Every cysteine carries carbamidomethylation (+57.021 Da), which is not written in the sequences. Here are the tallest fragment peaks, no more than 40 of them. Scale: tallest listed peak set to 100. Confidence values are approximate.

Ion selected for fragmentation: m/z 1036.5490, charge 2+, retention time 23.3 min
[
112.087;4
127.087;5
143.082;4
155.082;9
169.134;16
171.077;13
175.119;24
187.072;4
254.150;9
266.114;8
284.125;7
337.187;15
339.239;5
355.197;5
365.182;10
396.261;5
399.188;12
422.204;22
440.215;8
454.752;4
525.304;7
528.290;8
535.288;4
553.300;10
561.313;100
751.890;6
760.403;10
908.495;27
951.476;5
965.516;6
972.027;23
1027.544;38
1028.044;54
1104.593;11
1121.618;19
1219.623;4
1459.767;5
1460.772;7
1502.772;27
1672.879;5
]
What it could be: {"EGPVGLP(ox)GIDGRP(ox)GPIGPAGAR": "doubtful"}
Precursor neutral mass: 2071.083 Da
Marked peaks: 175.119 is y1 | 528.290 is y6 | 908.495 is y10 | 1121.618 is y12 | 561.313 is y12²⁺ | 760.403 is y16²⁺ | 972.027 is y21²⁺ | 187.072 is b2 | 284.125 is b3 | 440.215 is b5 | 553.300 is b6 | 951.476 is b10 | 1104.593 is y12-NH3 | 1219.623 is y13-NH3 | 1502.772 is y16-NH3 | 751.890 is y16-NH3²⁺ | 1672.879 is y18-NH3 | 266.114 is b3-H2O | 365.182 is b4-H2O | 422.204 is b5-H2O | 535.288 is b6-H2O | 525.304 is a6 | 1027.544 is parent-H2O²⁺ | 1028.044 is parent-NH3²⁺ | 127.087 is int. GP-CO | 143.082 is int. P(ox)G-CO | 155.082 is int. GP | 171.077 is int. P(ox)G | 254.150 is int. GPV | 399.188 is int. P(ox)GID | 112.087 is imm R-NH3

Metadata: Organism of origin: Homo sapiens. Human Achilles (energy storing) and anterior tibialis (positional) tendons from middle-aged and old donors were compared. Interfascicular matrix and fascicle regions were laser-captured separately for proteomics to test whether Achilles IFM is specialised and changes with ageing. Conditions of this sample: material: anterior tibialis tendon; extract: fascicle (laser capture). The enzyme used for digestion was trypsin. The spectra were recorded on Q Exactive.